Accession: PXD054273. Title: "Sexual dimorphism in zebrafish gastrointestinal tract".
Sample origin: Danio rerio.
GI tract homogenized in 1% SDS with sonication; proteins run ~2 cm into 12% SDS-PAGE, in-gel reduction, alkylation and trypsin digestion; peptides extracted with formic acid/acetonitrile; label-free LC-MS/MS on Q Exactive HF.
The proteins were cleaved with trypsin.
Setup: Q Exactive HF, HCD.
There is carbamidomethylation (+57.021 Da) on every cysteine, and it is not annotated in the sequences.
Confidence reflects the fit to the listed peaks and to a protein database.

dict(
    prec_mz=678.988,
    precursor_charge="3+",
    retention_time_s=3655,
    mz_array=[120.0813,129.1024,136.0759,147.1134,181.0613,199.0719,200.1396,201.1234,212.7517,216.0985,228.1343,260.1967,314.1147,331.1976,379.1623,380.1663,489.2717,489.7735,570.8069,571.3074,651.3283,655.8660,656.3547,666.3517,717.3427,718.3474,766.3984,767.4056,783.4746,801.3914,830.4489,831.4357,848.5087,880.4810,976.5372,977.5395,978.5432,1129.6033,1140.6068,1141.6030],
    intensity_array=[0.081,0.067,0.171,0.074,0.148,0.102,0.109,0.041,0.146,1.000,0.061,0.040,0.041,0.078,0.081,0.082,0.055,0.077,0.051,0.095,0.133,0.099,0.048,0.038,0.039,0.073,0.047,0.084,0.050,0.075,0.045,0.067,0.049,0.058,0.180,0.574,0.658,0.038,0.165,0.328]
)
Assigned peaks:
  147.1134 y1+
  801.3914 b7+
  129.1024 y1-H2O+
  120.0813 imm. F
  136.0759 imm. Y
Match: KEDDISIVTCGM(ox)NVYFK [60%] / none of these [40%]
Observed mass: 2033.942 Da